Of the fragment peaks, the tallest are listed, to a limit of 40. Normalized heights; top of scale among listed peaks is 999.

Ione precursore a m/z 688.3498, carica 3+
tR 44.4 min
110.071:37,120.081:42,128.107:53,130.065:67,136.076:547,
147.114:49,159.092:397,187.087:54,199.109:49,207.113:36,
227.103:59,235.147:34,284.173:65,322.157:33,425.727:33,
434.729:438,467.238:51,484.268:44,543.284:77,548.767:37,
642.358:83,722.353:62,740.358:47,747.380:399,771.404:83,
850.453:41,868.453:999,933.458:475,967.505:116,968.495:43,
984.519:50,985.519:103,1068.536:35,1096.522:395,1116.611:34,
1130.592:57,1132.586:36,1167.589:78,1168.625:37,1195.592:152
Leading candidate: [+42.0106]-NRTFSVWYVPEVTGTHK
Assignment confidence: very strong
Modifications: acetylation on the N-terminus
Theoretical neutral mass: 2062.0272 Da
Precursor error: +0.2 ppm
Bonds covered: 9 of 16
Species: Homo sapiens
Annotated peaks:
110.071:37 Imm-H,120.081:42 Imm-F,128.107:53 ?,130.065:67 ?,136.076:547 Imm-Y,
147.114:49 y1,159.092:397 Imm-W,187.087:54 ?,199.109:49 int PE-CO,207.113:36 ?,
227.103:59 int PE,235.147:34 ?,284.173:65 y2,322.157:33 ?,425.727:33 y8-H2O++,
434.729:438 y8++,467.238:51 b7++,484.268:44 y9++,543.284:77 y5,548.767:37 b8++,
642.358:83 y6,722.353:62 ?,740.358:47 ?,747.380:399 b6,771.404:83 y7,
850.453:41 y8-H2O,868.453:999 y8,933.458:475 b7,967.505:116 y9,968.495:43 ?,
984.519:50 ?,985.519:103 ?,1068.536:35 a8,1096.522:395 b8,1116.611:34 ?,
1130.592:57 y10,1132.586:36 ?,1167.589:78 ?,1168.625:37 ?,1195.592:152 b9

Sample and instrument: Organism(s): Homo sapiens. The digestion used trypsin. Fragmentation by HCD.